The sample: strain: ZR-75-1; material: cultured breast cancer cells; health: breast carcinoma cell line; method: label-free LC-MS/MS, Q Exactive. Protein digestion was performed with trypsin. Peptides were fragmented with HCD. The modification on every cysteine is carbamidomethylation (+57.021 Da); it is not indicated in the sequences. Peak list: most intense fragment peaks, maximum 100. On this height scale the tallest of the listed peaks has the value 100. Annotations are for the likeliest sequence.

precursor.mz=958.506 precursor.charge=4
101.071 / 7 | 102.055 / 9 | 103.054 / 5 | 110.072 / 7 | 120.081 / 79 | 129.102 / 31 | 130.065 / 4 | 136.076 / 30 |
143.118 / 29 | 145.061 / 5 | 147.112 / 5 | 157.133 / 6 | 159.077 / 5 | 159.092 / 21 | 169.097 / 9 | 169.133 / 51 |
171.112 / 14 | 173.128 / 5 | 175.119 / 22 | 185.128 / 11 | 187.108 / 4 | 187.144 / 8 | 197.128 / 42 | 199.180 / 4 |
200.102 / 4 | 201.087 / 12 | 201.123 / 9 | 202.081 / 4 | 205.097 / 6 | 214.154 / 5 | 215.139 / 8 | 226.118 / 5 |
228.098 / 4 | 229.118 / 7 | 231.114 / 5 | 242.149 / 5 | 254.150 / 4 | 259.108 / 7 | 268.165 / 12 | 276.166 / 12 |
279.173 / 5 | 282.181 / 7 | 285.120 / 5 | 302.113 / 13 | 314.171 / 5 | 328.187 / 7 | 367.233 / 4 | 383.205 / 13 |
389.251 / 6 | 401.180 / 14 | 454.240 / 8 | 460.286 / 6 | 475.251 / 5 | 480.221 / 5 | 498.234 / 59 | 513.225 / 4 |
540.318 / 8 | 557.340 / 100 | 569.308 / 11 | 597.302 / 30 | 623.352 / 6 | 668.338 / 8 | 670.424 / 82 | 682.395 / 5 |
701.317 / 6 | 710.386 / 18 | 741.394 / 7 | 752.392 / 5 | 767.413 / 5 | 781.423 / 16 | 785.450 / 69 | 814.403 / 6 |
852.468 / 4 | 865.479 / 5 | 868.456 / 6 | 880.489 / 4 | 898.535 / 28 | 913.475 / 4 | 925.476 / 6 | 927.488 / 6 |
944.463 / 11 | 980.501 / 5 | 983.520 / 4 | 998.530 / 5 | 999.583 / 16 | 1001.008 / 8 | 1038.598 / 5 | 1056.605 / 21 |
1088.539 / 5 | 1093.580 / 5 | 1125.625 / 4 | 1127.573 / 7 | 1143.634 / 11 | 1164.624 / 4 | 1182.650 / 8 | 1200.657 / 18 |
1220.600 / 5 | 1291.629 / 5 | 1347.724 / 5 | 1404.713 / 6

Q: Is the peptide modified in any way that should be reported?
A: No, nothing to report.

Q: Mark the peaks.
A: {"175.119": "y1 +R", "276.166": "y2 +T", "389.251": "y3 +L", "460.286": "y4 +A", "557.340": "y5 +P", "279.173": "y5^2", "670.424": "y6 +L", "785.450": "y7 +D", "898.535": "y8 +L", "999.583": "y9 +T", "1056.605": "y10 +G", "1143.634": "y11 +S", "1200.657": "y12 +G", "1347.724": "y13 +F", "171.112": "b2 +AV", "268.165": "b3 +P", "367.233": "b4 +V", "668.338": "b6 +WD", "767.413": "b7 +V", "880.489": "b8 +L", "540.318": "y5-NH3", "1038.598": "y10-H2O", "1125.625": "y11-H2O", "1182.650": "y12-H2O", "143.118": "a2", "145.061": "internal SG", "157.133": "internal LA-CO", "159.077": "internal AS", "169.097": "internal PA", "169.133": "internal VP-CO", "185.128": "internal LA", "187.108": "internal VS", "187.144": "internal TL-CO", "197.128": "internal VP", "200.102": "internal GAA", "201.087": "internal AE", "201.123": "internal LD-CO", "202.081": "internal GSG", "205.097": "internal FG", "215.139": "internal TL", "229.118": "internal LD", "282.181": "internal LPA", "302.113": "internal WD", "314.171": "internal LAE", "328.187": "internal DVL", "383.205": "internal PVW", "401.180": "internal VWD", "498.234": "internal PVWD", "597.302": "internal PVWDV", "710.386": "internal PVWDVL", "102.055": "Imm-E", "120.081": "Imm-F", "136.076": "Imm-Y", "159.092": "Imm-W"}

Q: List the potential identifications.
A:
  AVPVWDVLASGYVSGAAREELLAEFGSGTLDLPALTR (very high, 99%)

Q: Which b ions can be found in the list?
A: b2, b3, b4, b6, b7 and b8.

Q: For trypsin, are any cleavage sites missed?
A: It contains 1, located after R18.

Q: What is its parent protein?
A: Epiplakin (EPPK1, P58107), residues 4670 to 4706.